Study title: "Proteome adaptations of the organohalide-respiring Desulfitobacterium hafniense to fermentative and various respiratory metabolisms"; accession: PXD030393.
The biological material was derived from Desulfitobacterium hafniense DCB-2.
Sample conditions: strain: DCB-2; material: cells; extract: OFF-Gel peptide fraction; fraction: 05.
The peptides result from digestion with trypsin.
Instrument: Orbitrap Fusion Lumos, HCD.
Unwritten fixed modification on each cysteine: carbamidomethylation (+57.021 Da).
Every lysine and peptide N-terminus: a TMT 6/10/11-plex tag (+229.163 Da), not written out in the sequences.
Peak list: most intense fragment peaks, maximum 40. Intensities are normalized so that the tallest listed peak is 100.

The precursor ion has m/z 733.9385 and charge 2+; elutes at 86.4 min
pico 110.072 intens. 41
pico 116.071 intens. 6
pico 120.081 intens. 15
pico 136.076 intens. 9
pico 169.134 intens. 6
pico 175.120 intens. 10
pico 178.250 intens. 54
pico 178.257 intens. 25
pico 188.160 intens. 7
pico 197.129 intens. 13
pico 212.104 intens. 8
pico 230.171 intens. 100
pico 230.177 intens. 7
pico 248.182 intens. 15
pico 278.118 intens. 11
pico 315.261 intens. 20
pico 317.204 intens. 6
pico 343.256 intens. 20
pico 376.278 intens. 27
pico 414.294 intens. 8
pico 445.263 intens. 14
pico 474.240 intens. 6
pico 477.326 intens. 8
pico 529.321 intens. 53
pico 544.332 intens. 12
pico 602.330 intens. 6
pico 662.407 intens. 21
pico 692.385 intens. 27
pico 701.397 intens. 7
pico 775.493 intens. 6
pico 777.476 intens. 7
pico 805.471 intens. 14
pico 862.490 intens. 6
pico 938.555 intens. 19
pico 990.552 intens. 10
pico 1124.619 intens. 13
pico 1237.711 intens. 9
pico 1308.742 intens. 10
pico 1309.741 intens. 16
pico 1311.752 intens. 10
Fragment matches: cleaved tag (230.171) | b3 (529.321) | y1 (376.278) | b4 (692.385) | y4 (662.407) | b1 (343.256) | a1 (315.261) | y6 (938.555) | b5 (805.471) | y8 (1124.619) | b7 (990.552) | Imm-Y (136.076) | y2 (477.326) | b2 (414.294) | a5 (777.476) | b6 (862.490) | y5 (775.493)
Candidate sequences:
1. LADYIGQTK, secure
PTMs: only the fixed ones
Formula: C61[13C]8H113N13[15N]2O19
Theoretical neutral mass: 1465.8546 Da
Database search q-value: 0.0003
Residues the ladder does not order: none